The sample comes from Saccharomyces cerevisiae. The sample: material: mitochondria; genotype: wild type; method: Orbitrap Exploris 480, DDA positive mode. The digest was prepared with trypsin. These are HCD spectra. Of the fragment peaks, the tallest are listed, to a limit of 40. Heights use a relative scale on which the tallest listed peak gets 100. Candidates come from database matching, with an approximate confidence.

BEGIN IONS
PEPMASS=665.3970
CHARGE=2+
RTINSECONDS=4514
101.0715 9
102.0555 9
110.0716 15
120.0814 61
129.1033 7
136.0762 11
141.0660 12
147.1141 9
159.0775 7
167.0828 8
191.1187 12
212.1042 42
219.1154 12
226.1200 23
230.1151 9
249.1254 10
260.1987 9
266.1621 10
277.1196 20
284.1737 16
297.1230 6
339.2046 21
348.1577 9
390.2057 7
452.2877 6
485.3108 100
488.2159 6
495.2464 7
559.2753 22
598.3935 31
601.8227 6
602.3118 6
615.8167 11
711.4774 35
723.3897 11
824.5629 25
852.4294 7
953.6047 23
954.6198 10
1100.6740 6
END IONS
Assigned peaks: 101.0715 [Imm-Q], 102.0555 [Imm-E], 120.0814 [Imm-F], 129.1033 [y1-18], 141.0660 [b2-18], 147.1141 [y1], 159.0775 [b2], 191.1187 [internal AF-28], 212.1042 [b3-18], 219.1154 [internal AF], 226.1200 [internal PQ], 230.1151 [b3], 249.1254 [internal FE-28], 260.1987 [y2], 277.1196 [internal FE], 339.2046 [internal LPQ], 348.1577 [internal AFE], 390.2057 [internal FEI], 452.2877 [internal ILPQ], 485.3108 [y4], 488.2159 [b5-18], 598.3935 [y5], 711.4774 [y6], 824.5629 [y7], 953.6047 [y8], 1100.6740 [y9]
Top candidate: GTAFEIILPQIK
Reliability: 99%
Formula: C63H104N14O17 | Calculated monoisotopic mass: 1328.7704 Da | Precursor error: +6.8 ppm | Intensity explained: 78% | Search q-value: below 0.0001 | Observed mass: 1328.779 Da